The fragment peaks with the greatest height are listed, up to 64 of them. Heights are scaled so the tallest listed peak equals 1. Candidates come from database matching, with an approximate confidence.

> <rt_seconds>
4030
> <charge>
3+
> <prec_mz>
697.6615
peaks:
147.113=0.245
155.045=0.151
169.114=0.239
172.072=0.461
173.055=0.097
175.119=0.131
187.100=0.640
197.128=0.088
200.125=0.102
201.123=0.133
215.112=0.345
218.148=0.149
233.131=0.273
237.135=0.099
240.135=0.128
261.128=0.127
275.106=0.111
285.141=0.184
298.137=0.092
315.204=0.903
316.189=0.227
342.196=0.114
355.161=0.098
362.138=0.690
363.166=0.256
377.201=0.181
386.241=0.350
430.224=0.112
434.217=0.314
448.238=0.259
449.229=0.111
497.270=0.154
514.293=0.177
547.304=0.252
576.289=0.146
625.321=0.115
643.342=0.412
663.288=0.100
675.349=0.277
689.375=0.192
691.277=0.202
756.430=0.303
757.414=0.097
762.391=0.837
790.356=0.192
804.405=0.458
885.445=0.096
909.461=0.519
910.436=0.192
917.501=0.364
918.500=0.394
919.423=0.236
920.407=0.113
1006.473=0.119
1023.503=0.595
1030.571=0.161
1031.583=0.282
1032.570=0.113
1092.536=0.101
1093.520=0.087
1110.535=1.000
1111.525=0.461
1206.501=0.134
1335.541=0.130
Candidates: {"DGSFFHVETGEELEQAPAK": 0.99}
Molecular formula: C92H135N23O33; Theoretical neutral mass: 2089.9593 Da; Intensity explained: 25%; Bond coverage: 11 of 18; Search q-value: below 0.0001; Source protein: Leucine--tRNA ligase (leuS, Q97SS0); Observed mass: 2089.963 Da; Stretches of unproven order: D1-G2, S3-H6, E8-E11
Peak assignments: 315.204 -> y3; 643.342 -> y6; 386.241 -> y4; 756.430 -> y7; 147.113 -> y1; 691.277 -> b6; 790.356 -> b7; 514.293 -> y5; 497.270 -> y5-NH3; 155.045 -> b2-H2O; 218.148 -> y2; 1206.501 -> b11; 201.123 -> y2-NH3; 1335.541 -> b12; 240.135 -> internal APA; 625.321 -> y6-H2O; 663.288 -> a6; 173.055 -> b2
Probable second peptide in the scan: GNISNFSQLAGMR [z=2] - 172.072 -> b2; 175.119 -> y1; 434.217 -> y4; 547.304 -> y5; 762.391 -> y7; 909.461 -> y8; 1023.503 -> y9; 1110.535 -> y10

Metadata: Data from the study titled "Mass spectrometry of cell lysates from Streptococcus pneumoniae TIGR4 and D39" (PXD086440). The study covers Streptococcus pneumoniae TIGR4 and Streptococcus pneumoniae D39. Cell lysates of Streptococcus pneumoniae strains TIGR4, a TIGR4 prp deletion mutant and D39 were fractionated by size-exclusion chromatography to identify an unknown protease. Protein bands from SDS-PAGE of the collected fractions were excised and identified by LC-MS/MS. Sample details: strain: TIGR4; genotype: wild type; material: cell lysate; extract: size-exclusion fractions 4-5, >10 kDa, SDS-PAGE band. Enzyme: trypsin. Tandem mass spectra were obtained on Q Exactive HF.